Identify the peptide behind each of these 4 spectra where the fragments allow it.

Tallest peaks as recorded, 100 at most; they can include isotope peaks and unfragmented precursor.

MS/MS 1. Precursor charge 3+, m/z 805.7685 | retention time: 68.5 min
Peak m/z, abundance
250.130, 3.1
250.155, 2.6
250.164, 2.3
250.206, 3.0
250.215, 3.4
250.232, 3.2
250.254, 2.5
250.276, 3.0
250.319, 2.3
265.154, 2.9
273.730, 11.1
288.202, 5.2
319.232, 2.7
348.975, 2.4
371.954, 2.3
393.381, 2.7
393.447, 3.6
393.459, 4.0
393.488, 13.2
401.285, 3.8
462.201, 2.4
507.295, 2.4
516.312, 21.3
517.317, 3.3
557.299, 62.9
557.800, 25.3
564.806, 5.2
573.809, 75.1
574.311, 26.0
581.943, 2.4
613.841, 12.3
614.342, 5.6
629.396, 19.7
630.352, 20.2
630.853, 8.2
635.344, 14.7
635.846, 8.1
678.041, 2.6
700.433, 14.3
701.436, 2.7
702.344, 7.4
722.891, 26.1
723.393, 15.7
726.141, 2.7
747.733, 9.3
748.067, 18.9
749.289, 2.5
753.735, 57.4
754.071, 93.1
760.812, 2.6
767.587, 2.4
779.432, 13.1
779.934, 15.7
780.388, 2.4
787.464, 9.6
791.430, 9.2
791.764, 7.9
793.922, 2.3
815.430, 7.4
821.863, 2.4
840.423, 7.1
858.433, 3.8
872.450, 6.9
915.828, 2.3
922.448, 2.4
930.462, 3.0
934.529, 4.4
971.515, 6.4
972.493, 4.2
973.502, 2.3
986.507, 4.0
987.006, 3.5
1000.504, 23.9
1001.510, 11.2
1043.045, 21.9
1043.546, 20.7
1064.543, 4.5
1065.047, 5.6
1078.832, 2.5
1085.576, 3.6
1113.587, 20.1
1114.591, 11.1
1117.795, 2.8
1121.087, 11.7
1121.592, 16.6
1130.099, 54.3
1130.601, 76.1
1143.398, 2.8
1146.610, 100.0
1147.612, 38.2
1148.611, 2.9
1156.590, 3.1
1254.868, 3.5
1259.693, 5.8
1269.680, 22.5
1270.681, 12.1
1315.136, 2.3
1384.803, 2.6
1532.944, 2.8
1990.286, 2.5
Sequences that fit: {"[Carbamyl]-IPEFNTIIGQLPDFSAIDLIR": 0.70, "something unlisted": 0.30}
Peak identities: y2 +IR (288.202), y3 +L (401.285), y4 +D (516.312), y5 +I (629.396), y6 +A (700.433), y7 +S (787.464), y8 +F (934.529), y10 +PD (1146.610), y10++ (573.809), y11 +L (1259.693), y11++ (630.352), y13++ +GQ (722.891), y14++ +I (779.432), y20++ (1130.099), y20+++ (753.735), b7 (858.433), b8 +I (971.515), b10 +GQ (1156.590), b11 +L (1269.680), y10-H2O++ (564.806), y20-H2O++ (1121.087), b7-H2O (840.423), internal PEFNTI (702.344), y4 isotope (517.317), y10++ isotope (574.311), y11++ isotope (630.853), y6 isotope (701.436), y13++ isotope (723.393), y20+++ isotope (754.071), y14++ isotope (779.934), y20-H2O++ isotope (1121.592), y20++ isotope (1130.601), y10 isotope (1147.612), y10 2nd isotope (1148.611), b11 isotope (1270.681)

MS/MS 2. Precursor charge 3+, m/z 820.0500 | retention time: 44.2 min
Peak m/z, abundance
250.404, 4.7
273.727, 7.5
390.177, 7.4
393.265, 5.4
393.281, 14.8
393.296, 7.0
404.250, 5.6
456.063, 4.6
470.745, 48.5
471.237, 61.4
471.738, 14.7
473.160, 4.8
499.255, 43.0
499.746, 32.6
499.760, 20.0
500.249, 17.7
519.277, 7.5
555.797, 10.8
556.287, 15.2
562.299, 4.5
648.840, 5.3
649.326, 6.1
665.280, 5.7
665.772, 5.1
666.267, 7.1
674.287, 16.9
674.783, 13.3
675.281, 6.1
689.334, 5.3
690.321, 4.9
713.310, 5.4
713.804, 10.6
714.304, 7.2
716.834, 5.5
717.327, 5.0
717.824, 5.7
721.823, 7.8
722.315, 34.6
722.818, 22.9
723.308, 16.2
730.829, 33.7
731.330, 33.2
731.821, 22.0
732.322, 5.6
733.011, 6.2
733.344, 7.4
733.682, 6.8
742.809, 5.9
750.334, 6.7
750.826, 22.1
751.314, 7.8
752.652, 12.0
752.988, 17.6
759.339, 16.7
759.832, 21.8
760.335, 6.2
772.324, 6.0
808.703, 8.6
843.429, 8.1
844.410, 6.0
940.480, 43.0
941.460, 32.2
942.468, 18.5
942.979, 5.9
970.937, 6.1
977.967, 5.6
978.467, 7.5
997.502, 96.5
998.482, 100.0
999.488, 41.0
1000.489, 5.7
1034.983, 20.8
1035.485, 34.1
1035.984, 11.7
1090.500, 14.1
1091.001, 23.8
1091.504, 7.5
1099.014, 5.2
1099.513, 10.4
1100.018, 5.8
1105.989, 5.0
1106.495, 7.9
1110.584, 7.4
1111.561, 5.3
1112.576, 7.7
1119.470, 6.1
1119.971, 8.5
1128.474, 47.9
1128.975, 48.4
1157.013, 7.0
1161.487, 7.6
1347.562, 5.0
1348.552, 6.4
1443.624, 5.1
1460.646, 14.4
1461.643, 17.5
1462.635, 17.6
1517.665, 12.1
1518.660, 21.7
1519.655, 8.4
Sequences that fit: {"NFQNGKDQNDWIGPPNNN[Deamidated]GVTK": 0.95}
Peak identities: y4 (404.250), y5 +N[Deamidated] (519.277), y8 +PNN (844.410), y9 +P (941.460), y9++ (471.237), y10 +G (998.482), y10++ (499.746), y11 +I (1111.561), y11++ (556.287), y12++ +W (649.326), y18++ (977.967), y19++ +N (1034.983), y19+++ (690.321), y20++ +Q (1099.014), y20+++ (733.011), b3 +NFQ (390.177), b6 +NGK (689.334), b10 (1161.487), b11 +W (1347.562), b11++ (674.287), b12 +I (1460.646), b12++ (730.829), b13 +G (1517.665), b13++ (759.339), b20++ (1105.989), y20-NH3++ (1090.500), b11-H2O++ (665.280), b11-NH3++ (665.772), b12-NH3 (1443.624), b12-H2O++ (721.823), b12-NH3++ (722.315), b13-H2O++ (750.334), b13-NH3++ (750.826), internal DQND (473.160), y9++ isotope (471.738), y10++ isotope (500.249), b11++ isotope (674.783), b11++ 2nd isotope (675.281), b12-NH3++ isotope (722.818), b12++ isotope (731.330), y20+++ isotope (733.344), y20+++ 2nd isotope (733.682), y9 isotope (942.468), y18++ isotope (978.467), y10 isotope (999.488), y10 2nd isotope (1000.489), y19++ isotope (1035.485), y19++ 2nd isotope (1035.984), y20-NH3++ isotope (1091.001), y20-NH3++ 2nd isotope (1091.504), y20++ isotope (1099.513), y20++ 2nd isotope (1100.018), b20++ isotope (1106.495), b12 isotope (1461.643), b12 2nd isotope (1462.635), b13 isotope (1518.660), b13 2nd isotope (1519.655)

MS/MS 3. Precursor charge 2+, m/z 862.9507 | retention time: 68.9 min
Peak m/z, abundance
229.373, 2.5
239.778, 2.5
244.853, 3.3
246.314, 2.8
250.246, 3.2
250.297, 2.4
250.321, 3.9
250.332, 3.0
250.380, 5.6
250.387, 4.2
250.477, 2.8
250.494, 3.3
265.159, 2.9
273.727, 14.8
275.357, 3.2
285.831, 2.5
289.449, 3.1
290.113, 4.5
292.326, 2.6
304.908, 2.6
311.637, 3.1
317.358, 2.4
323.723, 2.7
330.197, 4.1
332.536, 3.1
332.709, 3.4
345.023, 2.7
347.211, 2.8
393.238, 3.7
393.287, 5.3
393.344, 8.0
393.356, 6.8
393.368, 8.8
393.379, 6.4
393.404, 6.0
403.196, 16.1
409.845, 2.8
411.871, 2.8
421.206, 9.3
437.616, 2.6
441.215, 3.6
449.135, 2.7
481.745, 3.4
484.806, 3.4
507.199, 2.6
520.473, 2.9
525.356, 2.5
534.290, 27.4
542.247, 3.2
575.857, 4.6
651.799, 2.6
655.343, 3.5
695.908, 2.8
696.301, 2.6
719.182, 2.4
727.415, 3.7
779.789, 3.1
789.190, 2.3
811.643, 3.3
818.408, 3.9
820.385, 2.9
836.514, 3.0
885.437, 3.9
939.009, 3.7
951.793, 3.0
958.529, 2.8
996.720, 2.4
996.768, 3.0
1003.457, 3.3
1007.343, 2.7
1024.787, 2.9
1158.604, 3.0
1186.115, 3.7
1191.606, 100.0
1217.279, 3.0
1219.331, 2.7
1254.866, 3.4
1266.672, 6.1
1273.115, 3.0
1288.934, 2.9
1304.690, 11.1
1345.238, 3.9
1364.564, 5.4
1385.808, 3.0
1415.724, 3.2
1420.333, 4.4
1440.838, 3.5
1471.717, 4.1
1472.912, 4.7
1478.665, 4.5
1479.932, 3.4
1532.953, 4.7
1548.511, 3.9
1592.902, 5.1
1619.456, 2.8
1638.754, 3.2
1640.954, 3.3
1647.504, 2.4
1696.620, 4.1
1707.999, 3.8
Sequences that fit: {"[Carbamyl]-YTLLPYLYTLMYK": 0.90}
Peak identities: y3 +MYK (441.215), y5 +TL (655.343), y6 +Y (818.408), y9 +PYL (1191.606), y10 +L (1304.690), b3 +[Carbamyl]-YTL (421.206), b4 +L (534.290), b11 (1415.724), b2-H2O (290.113), b3-H2O (403.196), b10-H2O (1266.672)

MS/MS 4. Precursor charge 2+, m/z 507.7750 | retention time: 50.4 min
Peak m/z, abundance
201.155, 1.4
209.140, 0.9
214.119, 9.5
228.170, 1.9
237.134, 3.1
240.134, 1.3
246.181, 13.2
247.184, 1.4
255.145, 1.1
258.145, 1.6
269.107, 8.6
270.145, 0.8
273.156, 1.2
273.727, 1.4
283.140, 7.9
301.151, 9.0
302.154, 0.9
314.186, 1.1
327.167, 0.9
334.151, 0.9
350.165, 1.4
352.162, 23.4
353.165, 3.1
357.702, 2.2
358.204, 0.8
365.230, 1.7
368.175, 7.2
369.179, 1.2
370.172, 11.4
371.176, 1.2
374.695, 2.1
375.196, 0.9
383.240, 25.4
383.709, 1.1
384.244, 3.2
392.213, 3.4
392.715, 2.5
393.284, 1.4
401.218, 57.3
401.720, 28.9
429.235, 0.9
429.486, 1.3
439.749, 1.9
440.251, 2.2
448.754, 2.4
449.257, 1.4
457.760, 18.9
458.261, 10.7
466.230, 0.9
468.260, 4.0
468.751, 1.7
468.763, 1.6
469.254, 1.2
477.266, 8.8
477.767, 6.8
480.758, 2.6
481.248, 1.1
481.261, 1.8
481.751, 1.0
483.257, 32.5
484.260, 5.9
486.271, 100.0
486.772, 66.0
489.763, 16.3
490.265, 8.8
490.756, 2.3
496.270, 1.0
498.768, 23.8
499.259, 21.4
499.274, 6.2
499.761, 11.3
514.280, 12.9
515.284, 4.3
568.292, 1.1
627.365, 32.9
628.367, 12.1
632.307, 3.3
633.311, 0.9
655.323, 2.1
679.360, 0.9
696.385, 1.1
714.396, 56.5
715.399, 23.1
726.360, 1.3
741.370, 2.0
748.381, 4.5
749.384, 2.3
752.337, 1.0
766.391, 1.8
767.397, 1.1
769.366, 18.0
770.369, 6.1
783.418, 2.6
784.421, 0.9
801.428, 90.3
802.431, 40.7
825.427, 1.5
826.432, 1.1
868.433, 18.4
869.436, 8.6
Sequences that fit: {"[Carbamyl]-GISSIMHVK": 0.90}
Peak identities: y2 +VK (246.181), y3 +H (383.240), y4 +M (514.280), y5 +I (627.365), y5++ (314.186), y6 +S (714.396), y6++ (357.702), y7 +S (801.428), y7++ (401.218), y8++ +I (457.760), b2 +[Carbamyl]-GI (214.119), b3 +S (301.151), b6 +SIM (632.307), b7 +H (769.366), b8 +V (868.433), y2-H2O (228.170), y3-H2O (365.230), y4-H2O (496.270), y6-H2O (696.385), y7-H2O (783.418), y7-H2O++ (392.213), y8-H2O++ (448.754), b3-H2O (283.140), b4-H2O (370.172), b5-H2O (483.257), a3 (273.156), a7 (741.370), precursor-H2O++ (498.768), precursor-NH3++ (499.259), internal HV-CO (209.140), internal HV (237.134), internal MH (269.107), internal MHV (368.175), internal IMHV (481.261), y2 isotope (247.184), b3 isotope (302.154), y6++ isotope (358.204), internal MHV isotope (369.179), b4-H2O isotope (371.176), y3 isotope (384.244), y7-H2O++ isotope (392.715), y7++ isotope (401.720), y8-H2O++ isotope (449.257), y8++ isotope (458.261), b5-H2O isotope (484.260), precursor-H2O++ isotope (499.274), precursor-NH3++ isotope (499.761), y4 isotope (515.284), y5 isotope (628.367), b6 isotope (633.311), y6 isotope (715.399), b7 isotope (770.369), y7-H2O isotope (784.421), y7 isotope (802.431), b8 isotope (869.436)

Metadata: Source species: Mus musculus. Urinary exosomes from five humanized sickle cell disease (Townes) mice were compared at 2 months (no albuminuria) and 4 months (albuminuria) of age. The aim was to find proteins whose excretion rises with albuminuria as candidate biomarkers of sickle nephropathy. Each sample was run in triplicate with label-free quantitation. Enzyme used for proteolysis: trypsin. Data were collected with CID fragmentation on LTQ Orbitrap.